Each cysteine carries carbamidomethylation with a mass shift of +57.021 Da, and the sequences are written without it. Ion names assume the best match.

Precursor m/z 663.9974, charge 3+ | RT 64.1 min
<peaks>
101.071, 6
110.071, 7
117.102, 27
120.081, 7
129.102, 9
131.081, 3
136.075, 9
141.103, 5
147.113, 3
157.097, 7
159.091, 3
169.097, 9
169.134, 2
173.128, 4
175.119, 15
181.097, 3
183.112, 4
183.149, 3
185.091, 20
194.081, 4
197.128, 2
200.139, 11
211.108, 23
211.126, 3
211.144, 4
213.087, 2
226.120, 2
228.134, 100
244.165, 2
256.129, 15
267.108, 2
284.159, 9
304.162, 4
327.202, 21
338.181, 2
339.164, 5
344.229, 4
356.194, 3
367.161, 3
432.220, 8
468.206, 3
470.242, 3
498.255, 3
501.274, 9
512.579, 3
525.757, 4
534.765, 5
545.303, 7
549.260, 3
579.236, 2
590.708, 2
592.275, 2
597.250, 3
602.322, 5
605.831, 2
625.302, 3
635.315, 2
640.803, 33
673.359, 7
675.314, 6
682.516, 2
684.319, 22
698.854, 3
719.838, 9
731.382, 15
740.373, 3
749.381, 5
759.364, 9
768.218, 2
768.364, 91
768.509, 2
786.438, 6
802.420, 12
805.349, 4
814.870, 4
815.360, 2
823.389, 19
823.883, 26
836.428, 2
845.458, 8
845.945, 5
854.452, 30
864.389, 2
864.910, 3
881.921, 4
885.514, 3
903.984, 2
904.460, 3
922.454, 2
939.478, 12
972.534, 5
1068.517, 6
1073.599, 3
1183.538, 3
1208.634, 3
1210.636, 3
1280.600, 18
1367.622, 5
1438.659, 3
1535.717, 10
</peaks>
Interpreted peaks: imm Q 101.07 | imm H 110.07 | PA-CO internal 141.10 | SP-CO internal 157.10 | imm W 159.09 | PA internal 169.10 | y1 175.12 | SP internal 185.09 | a2 200.14 | b2-NH3 211.11 | PD internal 213.09 | QP internal 226.12 | b2 228.13 | PAS internal 256.13 | EH internal 267.11 | y2 304.16 | b3 327.20 | QVQ internal 356.19 | y3 432.22 | PASPD internal 468.21 | y7++ 470.24 | y8-H2O++ 525.76 | y8++ 534.77 | y4 545.30 | y9++ 592.28 | PASPDE internal 597.25 | y10++ 640.80 | y11-H2O++ 675.31 | y11++ 684.32 | y12++ 719.84 | y5 731.38 | y13-H2O++ 759.36 | y13++ 768.36 | y6 802.42 | y14-H2O++ 823.39 | y14-NH3++ 823.88 | y15++ 881.92 | b9 922.45 | y7 939.48 | y8 1068.52 | y9 1183.54 | y10 1280.60 | y11 1367.62 | y12 1438.66 | y13 1535.72
Peptide: VQVQPASPDEHAWLQER, 0.99
PTMs: none
Elemental formula: C87H132N26O28
Intensity explained: 70%
Neutral mass: 1988.970 Da
Order taken from the database: V1-Q2

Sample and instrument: The sample was prepared from Marchantia polymorpha. Experimental condition: run type: fraction series; material: thallus with rhizoids; pooled conditions: Tak-1, Tak-2, Mpfer-1, Mpmri-1; extract: strong cation exchange fractionation; fraction: SCX fraction 8. Protein cleavage by trypsin. Tandem mass spectra were obtained on Q Exactive Plus by means of HCD fragmentation.